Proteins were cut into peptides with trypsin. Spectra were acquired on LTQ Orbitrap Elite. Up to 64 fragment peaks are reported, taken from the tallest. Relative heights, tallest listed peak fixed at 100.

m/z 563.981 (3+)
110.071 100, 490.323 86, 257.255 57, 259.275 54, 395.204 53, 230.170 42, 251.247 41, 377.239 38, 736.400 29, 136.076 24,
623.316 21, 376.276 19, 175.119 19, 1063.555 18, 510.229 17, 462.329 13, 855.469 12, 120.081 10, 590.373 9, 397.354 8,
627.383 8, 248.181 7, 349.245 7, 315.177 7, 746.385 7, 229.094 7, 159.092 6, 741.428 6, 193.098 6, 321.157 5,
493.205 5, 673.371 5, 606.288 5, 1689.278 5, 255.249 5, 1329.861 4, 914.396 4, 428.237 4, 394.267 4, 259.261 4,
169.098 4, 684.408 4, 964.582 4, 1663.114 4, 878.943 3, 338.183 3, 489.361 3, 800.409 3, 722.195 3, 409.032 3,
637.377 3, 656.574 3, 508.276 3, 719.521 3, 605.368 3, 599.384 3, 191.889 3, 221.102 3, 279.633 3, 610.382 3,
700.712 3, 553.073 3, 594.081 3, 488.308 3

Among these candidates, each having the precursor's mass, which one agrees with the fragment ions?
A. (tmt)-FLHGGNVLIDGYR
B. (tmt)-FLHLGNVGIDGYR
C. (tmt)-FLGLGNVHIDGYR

Final answer: A, (tmt)-FLHGGNVLIDGYR.

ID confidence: very strong, 99%
Peak annotations:
mz,ion
110.071,Imm-H
120.081,Imm-F
136.076,Imm-Y
175.119,y1
229.094,int GGN
230.170,intact tag
321.157,y2-NH3
338.183,y2
349.245,a1
377.239,b1
395.204,y3
428.237,b6++
462.329,a2
490.323,b2
493.205,y4-NH3
510.229,y4
599.384,a3
606.288,y5-NH3
623.316,y5
627.383,b3
684.408,b4
736.400,y6
741.428,b5
855.469,b6
1063.555,y10